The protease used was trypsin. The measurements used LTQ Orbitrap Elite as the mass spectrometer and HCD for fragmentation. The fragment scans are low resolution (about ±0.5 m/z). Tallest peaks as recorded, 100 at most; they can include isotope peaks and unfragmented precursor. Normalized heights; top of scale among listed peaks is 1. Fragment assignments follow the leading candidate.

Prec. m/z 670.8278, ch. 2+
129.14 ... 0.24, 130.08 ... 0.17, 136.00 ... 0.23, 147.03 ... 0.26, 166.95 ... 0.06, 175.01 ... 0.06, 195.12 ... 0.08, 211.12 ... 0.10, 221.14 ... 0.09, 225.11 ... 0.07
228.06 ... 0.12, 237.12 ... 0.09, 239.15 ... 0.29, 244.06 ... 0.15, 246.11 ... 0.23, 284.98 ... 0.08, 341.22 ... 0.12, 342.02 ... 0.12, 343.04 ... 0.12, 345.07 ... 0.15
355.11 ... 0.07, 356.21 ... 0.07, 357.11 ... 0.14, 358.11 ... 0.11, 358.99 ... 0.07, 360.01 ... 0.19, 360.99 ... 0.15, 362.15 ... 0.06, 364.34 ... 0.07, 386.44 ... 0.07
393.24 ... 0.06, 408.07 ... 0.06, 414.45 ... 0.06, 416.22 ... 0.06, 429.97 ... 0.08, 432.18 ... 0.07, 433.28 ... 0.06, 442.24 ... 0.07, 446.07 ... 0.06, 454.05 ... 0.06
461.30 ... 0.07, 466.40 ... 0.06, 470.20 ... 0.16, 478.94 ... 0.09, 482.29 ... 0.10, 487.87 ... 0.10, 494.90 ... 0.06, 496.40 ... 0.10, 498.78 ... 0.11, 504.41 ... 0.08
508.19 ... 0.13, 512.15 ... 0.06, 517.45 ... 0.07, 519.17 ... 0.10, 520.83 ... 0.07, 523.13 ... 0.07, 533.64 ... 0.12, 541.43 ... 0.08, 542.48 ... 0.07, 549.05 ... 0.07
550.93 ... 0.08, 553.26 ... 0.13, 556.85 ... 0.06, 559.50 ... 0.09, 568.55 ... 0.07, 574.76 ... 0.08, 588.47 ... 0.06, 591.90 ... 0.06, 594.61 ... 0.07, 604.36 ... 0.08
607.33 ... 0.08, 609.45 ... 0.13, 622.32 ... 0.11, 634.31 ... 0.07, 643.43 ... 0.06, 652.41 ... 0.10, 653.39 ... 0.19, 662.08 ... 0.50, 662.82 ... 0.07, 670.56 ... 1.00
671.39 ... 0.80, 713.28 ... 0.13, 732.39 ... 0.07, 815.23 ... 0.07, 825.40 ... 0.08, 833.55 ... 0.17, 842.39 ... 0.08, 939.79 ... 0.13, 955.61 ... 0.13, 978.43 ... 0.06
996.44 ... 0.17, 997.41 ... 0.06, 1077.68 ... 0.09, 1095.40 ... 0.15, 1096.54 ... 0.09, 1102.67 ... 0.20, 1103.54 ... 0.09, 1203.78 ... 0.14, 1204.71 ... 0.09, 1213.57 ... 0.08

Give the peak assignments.
y1-H2O at 129.14 | immonium Y at 136.00 | y1 at 147.03 | a2 at 211.12 | b2-H2O at 221.14 | b2 at 239.15 | y2 at 246.11 | y3 at 345.07 | y8++ at 470.20 | y4 at 508.19 | y5 at 609.45 | p-H2O++ at 662.08 | b6 at 732.39 | y7 at 825.40 | b7 at 833.55 | b8-H2O at 978.43 | b8 at 996.44 | b8 iso1 at 997.41 | b9 at 1095.40 | b9 iso1 at 1096.54 | y9 at 1102.67 | y9 iso1 at 1103.54 | y10 at 1203.78 | y10 iso1 at 1204.71

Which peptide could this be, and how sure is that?
1. HTYNTDTYVVK 99%

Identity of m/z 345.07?
The signal at m/z 345.07 is annotated y3: the last 3 residues (VVK), charge 1+.

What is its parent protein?
SLH domain-containing protein (Ccel_3398, B8I1Q1, Ruminiclostridium cellulolyticum), residues 460 to 470.